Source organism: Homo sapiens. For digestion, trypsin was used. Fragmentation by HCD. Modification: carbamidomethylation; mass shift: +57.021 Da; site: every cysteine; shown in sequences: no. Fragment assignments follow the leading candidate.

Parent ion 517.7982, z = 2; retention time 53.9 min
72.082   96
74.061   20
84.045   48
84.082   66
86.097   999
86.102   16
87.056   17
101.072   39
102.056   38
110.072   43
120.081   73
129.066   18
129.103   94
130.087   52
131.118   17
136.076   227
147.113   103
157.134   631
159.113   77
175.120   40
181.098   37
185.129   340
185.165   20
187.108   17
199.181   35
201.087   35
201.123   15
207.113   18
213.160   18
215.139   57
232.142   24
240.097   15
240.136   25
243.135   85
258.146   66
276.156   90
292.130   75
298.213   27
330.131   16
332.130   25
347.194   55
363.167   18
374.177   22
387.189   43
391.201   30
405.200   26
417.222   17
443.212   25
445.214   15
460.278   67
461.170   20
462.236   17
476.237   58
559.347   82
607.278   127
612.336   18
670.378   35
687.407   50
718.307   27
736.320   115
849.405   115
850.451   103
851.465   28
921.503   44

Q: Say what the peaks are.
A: {"147.113": "y1+ +K", "276.156": "y2+ +E", "347.194": "y3+ +A", "460.278": "y4+ +L", "559.347": "y5+ +V", "687.407": "y6+ +Q", "921.503": "y8+ +AY", "185.129": "b2+ +LA", "129.103": "y1-H2O+", "130.087": "y1-NH3+", "258.146": "y2-H2O+", "670.378": "y6-NH3+", "417.222": "y7-NH3++", "157.134": "a2+", "185.165": "internal VL-CO", "201.087": "internal AE", "213.160": "internal VL", "292.130": "internal YQ", "363.167": "internal AYQ", "391.201": "internal YQV", "462.236": "internal AYQV", "72.082": "imm. V", "84.045": "imm. E-H2O", "84.082": "imm. K-NH3", "86.097": "imm. L/I", "101.072": "imm. Q", "102.056": "imm. E", "136.076": "imm. Y"}

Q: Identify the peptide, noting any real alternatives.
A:
- LAYQVLAEK: 99%
Probably co-isolated: ALLEMAEEK/2 at m/z 517.27, with b3+ 298.213, y3+ 405.200, y4+ 476.237, y5+ 607.278, y6+ 736.320, y7+ 849.405